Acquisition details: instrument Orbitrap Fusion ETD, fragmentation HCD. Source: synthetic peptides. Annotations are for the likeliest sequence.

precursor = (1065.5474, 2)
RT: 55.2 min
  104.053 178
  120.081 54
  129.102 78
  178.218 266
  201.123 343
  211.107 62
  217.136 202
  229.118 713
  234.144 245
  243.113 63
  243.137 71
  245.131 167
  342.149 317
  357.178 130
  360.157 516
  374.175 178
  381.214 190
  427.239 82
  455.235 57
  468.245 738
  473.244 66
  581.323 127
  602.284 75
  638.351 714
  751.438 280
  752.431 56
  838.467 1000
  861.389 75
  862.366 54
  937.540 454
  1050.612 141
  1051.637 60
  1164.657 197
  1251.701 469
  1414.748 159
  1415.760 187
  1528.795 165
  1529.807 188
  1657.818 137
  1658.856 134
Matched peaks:
104.05  immonium M
120.08  immonium F
129.10  y1-H2O
201.12  a2
211.11  b2-H2O
217.14  internal-ML-CO
229.12  b2
234.14  y2
243.14  internal-LE
245.13  internal-ML
342.15  b3-H2O
357.18  internal-LEN
360.16  b3
374.18  internal-MLE
381.21  y3
455.24  b4-H2O
468.25  y4
473.24  b4
581.32  y5
602.28  b5
638.35  y6
751.44  y7
752.43  y7 iso1
838.47  y8
861.39  b7-H2O
862.37  b7-NH3
937.54  y9
1050.61  y10
1164.66  y11
1251.70  y12
1414.75  y13
1415.76  y13 iso1
1528.80  y14
1529.81  y14 iso1
1657.82  y15
Best hit: EVMLENYSNLVSLGISFSK
Match confidence: 0.99
Chemical formula: C95H152N22O31S | Bond coverage: 16 of 18 | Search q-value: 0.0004 | Precursor neutral mass: 2129.080 Da | Order not fixed by the main ion series: E1-V2, S18-K19